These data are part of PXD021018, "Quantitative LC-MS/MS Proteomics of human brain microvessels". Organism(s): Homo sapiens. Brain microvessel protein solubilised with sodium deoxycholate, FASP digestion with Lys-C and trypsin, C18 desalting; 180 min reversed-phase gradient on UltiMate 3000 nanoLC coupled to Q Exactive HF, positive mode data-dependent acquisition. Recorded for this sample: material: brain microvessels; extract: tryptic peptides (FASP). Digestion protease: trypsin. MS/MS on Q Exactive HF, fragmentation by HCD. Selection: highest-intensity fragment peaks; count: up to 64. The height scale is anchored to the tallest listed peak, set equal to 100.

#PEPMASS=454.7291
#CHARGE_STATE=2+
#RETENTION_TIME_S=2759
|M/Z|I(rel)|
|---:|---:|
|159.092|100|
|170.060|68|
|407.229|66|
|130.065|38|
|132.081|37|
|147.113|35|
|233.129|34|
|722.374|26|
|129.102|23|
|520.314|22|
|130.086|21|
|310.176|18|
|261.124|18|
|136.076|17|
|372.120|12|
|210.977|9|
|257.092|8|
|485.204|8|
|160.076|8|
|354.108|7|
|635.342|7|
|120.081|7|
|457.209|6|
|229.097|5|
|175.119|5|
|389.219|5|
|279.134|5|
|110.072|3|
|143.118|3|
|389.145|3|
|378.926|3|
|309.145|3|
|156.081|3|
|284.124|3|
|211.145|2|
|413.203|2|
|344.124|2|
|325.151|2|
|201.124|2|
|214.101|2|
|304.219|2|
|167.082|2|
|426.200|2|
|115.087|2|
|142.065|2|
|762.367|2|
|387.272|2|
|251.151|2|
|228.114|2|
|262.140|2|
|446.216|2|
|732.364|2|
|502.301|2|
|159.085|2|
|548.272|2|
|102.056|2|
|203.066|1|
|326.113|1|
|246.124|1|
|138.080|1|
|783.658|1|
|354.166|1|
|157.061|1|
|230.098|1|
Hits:
* WSDLPYK (prob. 99%)
PTMs: none
Molecular formula: C44H61N9O12
Monoisotopic mass: 907.4440 Da
Precursor error: -0.4 ppm
From protein: Carbonic anhydrase 4 (CA4, P22748)
Protein positions: 118-124
Taxon: Homo sapiens
Cleavage: one end was not made by the enzyme
Residues the ladder does not order: none
Peaks accounted for:
y_1 +K	147.113
y_2 +Y	310.176
y_3 +P	407.229
y_4 +L	520.314
y_5 +D	635.342
y_6 +S	722.374
b_3 +WSD	389.145
y_1-H2O	129.102
y_1-NH3	130.086
y_3-H2O	389.219
y_4-H2O	502.301
a_2	246.124
parent-NH3 2+	446.216
SD internal	203.066
LP internal	211.145
PY-CO internal	233.129
PY internal	261.124
SDLP internal	413.203
imm. Y	136.076
imm. W	159.092